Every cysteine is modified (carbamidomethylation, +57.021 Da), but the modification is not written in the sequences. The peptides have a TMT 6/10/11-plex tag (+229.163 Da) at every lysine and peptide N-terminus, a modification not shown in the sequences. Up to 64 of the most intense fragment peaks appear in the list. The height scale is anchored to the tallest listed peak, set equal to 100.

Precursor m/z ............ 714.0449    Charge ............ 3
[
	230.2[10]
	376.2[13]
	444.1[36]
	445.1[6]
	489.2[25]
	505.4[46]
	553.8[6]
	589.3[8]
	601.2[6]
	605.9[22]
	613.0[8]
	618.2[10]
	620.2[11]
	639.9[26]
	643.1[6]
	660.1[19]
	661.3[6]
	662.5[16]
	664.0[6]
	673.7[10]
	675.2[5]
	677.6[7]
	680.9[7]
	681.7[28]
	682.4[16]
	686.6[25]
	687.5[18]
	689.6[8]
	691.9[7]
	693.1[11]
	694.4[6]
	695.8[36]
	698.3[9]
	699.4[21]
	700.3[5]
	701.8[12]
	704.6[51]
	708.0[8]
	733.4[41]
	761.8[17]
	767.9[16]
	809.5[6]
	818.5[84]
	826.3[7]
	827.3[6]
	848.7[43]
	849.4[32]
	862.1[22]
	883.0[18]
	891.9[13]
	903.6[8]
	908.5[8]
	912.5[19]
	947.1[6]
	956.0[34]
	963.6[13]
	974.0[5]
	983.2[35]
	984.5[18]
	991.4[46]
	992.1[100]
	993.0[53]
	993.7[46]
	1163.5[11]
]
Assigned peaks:
376.2	y1 +K
505.4	y2 +E
620.2	y3 +D
553.8	y5^2 +EK
589.3	y6^2 +A
639.9	y7^2 +T
704.6	y8^2 +E
761.8	y9^2 +D
826.3	y10^2 +E
862.1	y11^2 +A
912.5	y12^2 +T
489.2	b3 +STA
618.2	b4 +E
733.4	b5 +D
963.6	b7 +ET
1163.5	b9 +AE
818.5	b11^2 +KD
883.0	b12^2 +E
903.6	y12-H2O^2
809.5	b11-H2O^2
708.0	p-H2O^3
Shortlist:
  STAEDETAEKDEK	99%
Error: -1.1 ppm; Matched intensity: 35%; Bonds covered: 12 of 12; Observed mass: 2139.113 Da; Peptide ends: one end was not made by the enzyme; Order taken from the database: none

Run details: The sample derives from Sus scrofa domesticus. Sample details: material: lung tissue; tmt mix: control and hydrogen sulfide inhalation lung samples; fraction: fraction 4. Cleaved with trypsin. How were the spectra acquired? On Orbitrap Fusion Lumos, using CID. Fragment tolerance: 0.5 m/z.